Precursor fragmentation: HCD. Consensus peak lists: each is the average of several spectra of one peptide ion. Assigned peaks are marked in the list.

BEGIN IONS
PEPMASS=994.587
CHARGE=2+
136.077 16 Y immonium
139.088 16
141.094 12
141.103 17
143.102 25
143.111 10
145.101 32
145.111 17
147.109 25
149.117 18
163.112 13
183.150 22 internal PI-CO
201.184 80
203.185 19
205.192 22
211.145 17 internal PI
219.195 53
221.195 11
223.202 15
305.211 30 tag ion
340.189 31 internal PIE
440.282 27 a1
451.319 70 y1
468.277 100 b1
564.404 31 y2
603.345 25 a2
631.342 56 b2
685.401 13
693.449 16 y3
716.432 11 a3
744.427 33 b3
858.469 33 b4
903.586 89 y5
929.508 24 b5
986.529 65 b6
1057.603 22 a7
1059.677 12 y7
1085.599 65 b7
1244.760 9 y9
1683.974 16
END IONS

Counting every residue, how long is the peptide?
It has 12 residues.

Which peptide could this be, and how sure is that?
(+304.21)-YYLNAGVPIEIK(+304.21) (almost certain, 99%)

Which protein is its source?
Universal stress protein E (uspE, P0AAC0), residues 78 to 89.

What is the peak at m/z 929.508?
The peak at m/z 929.508 comes from b5, that is, the first 5 residues (YYLNA), charge 1+.